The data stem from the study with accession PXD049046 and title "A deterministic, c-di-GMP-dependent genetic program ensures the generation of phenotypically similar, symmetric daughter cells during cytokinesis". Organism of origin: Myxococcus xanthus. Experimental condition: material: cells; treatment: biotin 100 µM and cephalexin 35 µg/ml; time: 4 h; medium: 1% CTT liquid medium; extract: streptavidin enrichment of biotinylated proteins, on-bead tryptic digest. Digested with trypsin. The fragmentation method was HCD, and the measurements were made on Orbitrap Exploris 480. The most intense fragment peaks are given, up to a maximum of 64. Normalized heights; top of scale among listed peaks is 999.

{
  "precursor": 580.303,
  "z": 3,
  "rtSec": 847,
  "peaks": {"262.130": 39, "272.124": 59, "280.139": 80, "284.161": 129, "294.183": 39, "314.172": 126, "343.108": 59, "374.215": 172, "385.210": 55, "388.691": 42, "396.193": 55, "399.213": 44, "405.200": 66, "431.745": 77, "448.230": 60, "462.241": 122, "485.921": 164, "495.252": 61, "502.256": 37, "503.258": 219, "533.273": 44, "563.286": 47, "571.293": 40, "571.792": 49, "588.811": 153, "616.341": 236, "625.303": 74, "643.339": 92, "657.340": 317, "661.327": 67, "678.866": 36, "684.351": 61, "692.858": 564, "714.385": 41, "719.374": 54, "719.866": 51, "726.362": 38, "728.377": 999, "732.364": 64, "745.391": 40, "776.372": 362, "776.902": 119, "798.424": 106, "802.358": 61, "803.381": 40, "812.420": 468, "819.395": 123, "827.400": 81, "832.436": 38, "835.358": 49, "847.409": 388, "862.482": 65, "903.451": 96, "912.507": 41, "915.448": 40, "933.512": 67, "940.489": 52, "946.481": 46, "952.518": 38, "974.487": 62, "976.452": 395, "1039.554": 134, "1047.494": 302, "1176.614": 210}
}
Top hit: APDVWVPVAEGRWEK
Reliability: probable, 85%
Alternative assignments: none of these [outside chance, 15%]
Calculated monoisotopic mass: 1737.8839 Da
Explained intensity: 24%
Cleavages seen: 5 of 14
Source protein: Uncharacterized protein (HNV28_31925, A0A7Y4MUQ3)
Residues: 332-346
Species: Myxococcus xanthus
Fragment annotation:
| m/z | ion |
|---|---|
| 728.38 | y12^2+ |
| 657.34 | y5-H2O |
| 485.92 | y12^3+ |
| 462.24 | y3 |
| 776.90 | y13-H2O^2+ |
| 732.36 | b13^2+ |
| 974.49 | y8 |
| 719.37 | y12-H2O^2+ |
| 719.87 | y12-NH3^2+ |
| 678.87 | y11^2+ |